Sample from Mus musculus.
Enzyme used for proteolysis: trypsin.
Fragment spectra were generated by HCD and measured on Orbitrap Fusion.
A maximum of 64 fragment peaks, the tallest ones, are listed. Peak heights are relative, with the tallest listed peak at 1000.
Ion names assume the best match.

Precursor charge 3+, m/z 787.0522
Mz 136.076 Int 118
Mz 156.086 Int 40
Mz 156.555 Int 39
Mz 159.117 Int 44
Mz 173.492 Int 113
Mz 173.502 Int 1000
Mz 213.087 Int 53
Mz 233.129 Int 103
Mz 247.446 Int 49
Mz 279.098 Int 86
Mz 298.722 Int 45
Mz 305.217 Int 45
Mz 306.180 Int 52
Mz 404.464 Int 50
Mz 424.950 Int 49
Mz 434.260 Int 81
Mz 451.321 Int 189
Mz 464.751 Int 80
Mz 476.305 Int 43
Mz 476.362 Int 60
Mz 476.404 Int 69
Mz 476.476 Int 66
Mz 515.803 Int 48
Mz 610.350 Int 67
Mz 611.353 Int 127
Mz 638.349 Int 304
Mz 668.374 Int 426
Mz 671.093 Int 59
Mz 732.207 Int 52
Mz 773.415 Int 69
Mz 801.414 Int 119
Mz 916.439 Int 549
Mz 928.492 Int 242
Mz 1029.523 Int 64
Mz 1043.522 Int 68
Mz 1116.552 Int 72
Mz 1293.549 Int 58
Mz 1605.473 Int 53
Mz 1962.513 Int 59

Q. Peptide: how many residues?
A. The peptide has 15 residues.

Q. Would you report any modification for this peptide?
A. Yes. Mods: a TMTpro tag on the N-terminus, carbamidomethylation on C14 and a TMTpro tag on K15.

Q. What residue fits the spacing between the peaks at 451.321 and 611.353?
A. Subtraction gives 160.032, which matches the residue mass of cysteine (C) with carbamidomethylation (160.031).

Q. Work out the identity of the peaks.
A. 916.439 (b5), 668.374 (y3), 638.349 (b3), 928.492 (y5), 451.321 (y1), 611.353 (y2), 801.414 (b4), 136.076 (immonium Y), 279.098 (internal YD), 434.260 (b1), 464.751 (y5++), 1116.552 (b7), 773.415 (a4), 1043.522 (y6), 610.350 (a3), 1029.523 (b6), 213.087 (internal DP), 306.180 (y2++), 305.217 (intact tag)

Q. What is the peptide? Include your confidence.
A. {"(tmtpro)-EGFYDLSAEDPYGC(cam)K(tmtpro)": 0.99}

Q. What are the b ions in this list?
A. b1, b3, b4, b5, b6 and b7.

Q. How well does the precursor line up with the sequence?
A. Taking 787.0518 as the calculated m/z, the error equals +0.5 ppm.

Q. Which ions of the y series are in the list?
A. y1, y2, y3, y5 and y6.